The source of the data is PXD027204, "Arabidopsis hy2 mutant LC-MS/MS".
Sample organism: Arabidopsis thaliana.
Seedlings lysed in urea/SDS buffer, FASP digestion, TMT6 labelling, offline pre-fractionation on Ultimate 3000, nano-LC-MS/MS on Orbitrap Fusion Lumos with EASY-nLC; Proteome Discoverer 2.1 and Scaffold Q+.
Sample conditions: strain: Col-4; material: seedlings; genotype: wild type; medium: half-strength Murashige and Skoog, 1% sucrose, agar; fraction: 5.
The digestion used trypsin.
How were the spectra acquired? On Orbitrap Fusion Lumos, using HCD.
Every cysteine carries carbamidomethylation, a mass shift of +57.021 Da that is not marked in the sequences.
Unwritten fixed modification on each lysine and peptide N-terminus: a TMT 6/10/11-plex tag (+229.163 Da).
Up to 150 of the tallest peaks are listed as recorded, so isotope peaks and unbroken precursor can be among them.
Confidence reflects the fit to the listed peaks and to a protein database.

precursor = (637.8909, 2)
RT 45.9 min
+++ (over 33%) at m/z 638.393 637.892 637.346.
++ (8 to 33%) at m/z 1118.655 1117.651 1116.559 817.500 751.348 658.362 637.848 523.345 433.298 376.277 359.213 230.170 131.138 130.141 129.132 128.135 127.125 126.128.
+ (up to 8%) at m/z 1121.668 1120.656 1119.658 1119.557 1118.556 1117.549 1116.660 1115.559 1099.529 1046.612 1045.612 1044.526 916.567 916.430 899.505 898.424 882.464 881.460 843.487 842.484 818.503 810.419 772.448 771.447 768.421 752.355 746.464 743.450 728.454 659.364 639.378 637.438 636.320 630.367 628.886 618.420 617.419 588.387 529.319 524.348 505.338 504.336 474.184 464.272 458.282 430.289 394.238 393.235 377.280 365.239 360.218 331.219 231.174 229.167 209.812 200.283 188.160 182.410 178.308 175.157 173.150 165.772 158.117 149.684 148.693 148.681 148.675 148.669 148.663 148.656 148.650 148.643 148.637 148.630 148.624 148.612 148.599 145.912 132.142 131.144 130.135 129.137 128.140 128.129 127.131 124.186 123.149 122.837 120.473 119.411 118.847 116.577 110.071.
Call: EVAEIAGK [confident]
PTMs: only the fixed ones
Calculated mass: 1273.7647 Da
Error: +2.0 ppm
Matched intensity: 65%
Bonds covered: 7 of 7
Observed mass: 1273.767 Da
Stretches of unproven order: none
Labelled peaks:
ion	m/z
y1 +K	376.277
y2 +G	433.298
y3 +A	504.336
y4 +I	617.419
y5 +E	746.464
y6 +A	817.500
y7 +V	916.567
b1 +E	359.213
b2 +V	458.282
b3 +A	529.319
b4 +E	658.362
b5 +I	771.447
b6 +A	842.484
b7 +G	899.505
y5-H2O	728.454
a1	331.219
a2	430.289
a4	630.367
a5	743.450
precursor-H2O^2	628.886
precursor^2	637.892
cleaved tag	230.170
reporter ion	126.128
reporter ion	127.125
reporter ion	127.131
reporter ion	128.129
reporter ion	128.135
reporter ion	128.140
reporter ion	129.132
reporter ion	129.137
reporter ion	130.135
reporter ion	130.141
reporter ion	131.138
reporter ion	131.144
reporter ion 13C	132.142
cleaved tag 13C	231.174
b1 13C	360.218
y1 13C	377.280
y3 13C	505.338
y4 13C	618.420
precursor^2 13C	638.393
b4 13C	659.364
b5 13C	772.448
y6 13C	818.503
b6 13C	843.487